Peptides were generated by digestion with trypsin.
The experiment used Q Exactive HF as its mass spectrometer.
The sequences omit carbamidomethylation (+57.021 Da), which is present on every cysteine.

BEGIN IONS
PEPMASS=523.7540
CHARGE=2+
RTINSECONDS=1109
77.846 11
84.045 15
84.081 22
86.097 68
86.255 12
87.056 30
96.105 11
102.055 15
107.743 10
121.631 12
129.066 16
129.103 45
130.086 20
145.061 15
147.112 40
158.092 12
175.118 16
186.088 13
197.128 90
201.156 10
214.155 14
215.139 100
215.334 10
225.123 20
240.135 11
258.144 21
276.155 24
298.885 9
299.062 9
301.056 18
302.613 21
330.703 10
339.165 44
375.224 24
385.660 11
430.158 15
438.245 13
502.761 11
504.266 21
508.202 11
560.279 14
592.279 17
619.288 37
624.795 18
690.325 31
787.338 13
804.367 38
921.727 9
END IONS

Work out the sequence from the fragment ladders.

Precursor neutral mass is 1045.493 Da (m/z 523.7540, charge state 2+).

From the C-terminus, the y series, with water plus one proton (19.018) as its origin:
y1 147.112: +128.094 = K
y2 276.155: +129.043 = E
y3 375.224: +99.069 = V
y4 504.266: +129.042 = E
y5 619.288: +115.022 = D
y6 690.325: +71.037 = A
y7 804.367: +114.042 = N
Last y ion to whole peptide (MH+): 242.13 = a mass that would fit E + L/I, or K + N

Partial sequence: [242.13 Da]NADEVEK.

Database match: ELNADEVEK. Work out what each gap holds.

- EL: calculated 242.127, observed 242.13
The peptide's calculated mass is 1045.493 Da.

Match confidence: secure, 99%
Explained peaks: 84.045 (immonium E-H2O), 84.081 (immonium K-NH3), 86.097 (immonium L/I), 87.056 (immonium N), 102.055 (a1), 129.103 (y1-H2O), 130.086 (y1-NH3), 147.112 (y1), 158.092 (int. NA-CO), 186.088 (int. NA), 215.139 (a2), 225.123 (b2-H2O), 258.144 (y2-H2O), 276.155 (y2), 339.165 (b3-H2O), 375.224 (y3), 430.158 (int. NADE), 504.266 (y4), 619.288 (y5), 690.325 (y6), 787.338 (y7-NH3), 804.367 (y7)